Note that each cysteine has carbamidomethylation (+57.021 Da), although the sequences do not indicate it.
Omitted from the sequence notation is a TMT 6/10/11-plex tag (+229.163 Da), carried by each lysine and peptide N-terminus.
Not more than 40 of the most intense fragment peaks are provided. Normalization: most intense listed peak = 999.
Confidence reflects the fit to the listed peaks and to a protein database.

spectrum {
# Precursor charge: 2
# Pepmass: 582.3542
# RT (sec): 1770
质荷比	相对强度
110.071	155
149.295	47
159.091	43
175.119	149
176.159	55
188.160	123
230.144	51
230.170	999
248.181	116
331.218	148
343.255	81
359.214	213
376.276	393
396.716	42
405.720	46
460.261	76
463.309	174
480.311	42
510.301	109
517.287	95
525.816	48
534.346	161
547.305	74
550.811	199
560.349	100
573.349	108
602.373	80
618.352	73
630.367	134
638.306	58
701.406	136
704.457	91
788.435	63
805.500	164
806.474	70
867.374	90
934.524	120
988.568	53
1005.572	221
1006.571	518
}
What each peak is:
376.276 → y1
463.309 → y2
534.346 → y3
704.457 → y5
805.500 → y6
359.214 → b1
460.261 → b2
517.287 → b3
630.367 → b4
701.406 → b5
788.435 → b6
331.218 → a1
602.373 → a4
573.349 → parent-H2O²⁺
230.170 → tag ion
Match: ETGLASK
Certainty: confident
Elemental formula: C45[13C]8H92N10[15N]2O16
Precursor error: -2.1 ppm
Intensity explained: 53%
Bond coverage: 6 of 6
Order taken from the database: none

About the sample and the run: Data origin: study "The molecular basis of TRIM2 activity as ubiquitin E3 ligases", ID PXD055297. The study's record names Homo sapiens and Mus musculus. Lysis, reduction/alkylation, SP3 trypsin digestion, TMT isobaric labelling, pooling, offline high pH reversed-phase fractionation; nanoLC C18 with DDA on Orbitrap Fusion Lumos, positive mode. The sample: method: TMT isobaric labelling, high pH reversed-phase fractionation, nanoLC-MS/MS DDA; fraction: fraction 10. The peptides result from digestion with trypsin. The data were collected using HCD fragmentation.